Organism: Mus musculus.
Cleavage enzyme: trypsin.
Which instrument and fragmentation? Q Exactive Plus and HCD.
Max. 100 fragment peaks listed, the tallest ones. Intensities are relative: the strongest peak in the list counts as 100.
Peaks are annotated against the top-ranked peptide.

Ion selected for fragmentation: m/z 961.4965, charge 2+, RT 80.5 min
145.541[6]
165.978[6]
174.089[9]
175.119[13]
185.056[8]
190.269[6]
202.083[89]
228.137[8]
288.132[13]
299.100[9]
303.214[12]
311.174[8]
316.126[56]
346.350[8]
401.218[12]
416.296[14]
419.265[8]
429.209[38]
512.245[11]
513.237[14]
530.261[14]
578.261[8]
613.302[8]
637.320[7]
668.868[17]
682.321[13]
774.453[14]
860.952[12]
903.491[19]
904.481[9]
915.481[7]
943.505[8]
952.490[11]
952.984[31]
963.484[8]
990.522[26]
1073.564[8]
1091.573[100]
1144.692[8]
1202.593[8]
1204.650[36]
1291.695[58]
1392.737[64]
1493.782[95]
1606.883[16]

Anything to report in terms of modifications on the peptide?
No, none to report.

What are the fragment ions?
303.214 (y2 +RK); 416.296 (y3 +I); 774.453 (y6 +QTE); 903.491 (y7 +E); 990.522 (y8 +S); 1091.573 (y9 +T); 1204.650 (y10 +I); 1291.695 (y11 +S); 1392.737 (y12 +T); 1493.782 (y13 +T); 1606.883 (y14 +L); 860.952 (y15++ +N); 904.481 (y16++ +S); 202.083 (b2 +NS); 316.126 (b3 +N); 429.209 (b4 +L); 530.261 (b5 +T); 1073.564 (y9-H2O); 185.056 (b2-NH3); 299.100 (b3-NH3); 512.245 (b5-H2O); 513.237 (b5-NH3); 613.302 (b6-H2O); 174.089 (a2); 288.132 (a3); 401.218 (a4); 952.490 (parent-H2O++); 952.984 (parent-NH3++); 228.137 (internal NL)

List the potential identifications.
1. NSNLTTSITSEQTEIRK [very high, 99%]

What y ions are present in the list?
y2, y3, y6, y7, y8, y9, y10, y11, y12, y13, y14, y15 and y16.

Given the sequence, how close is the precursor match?
Referenced to the computed m/z of 961.4949, the error is +1.7 ppm.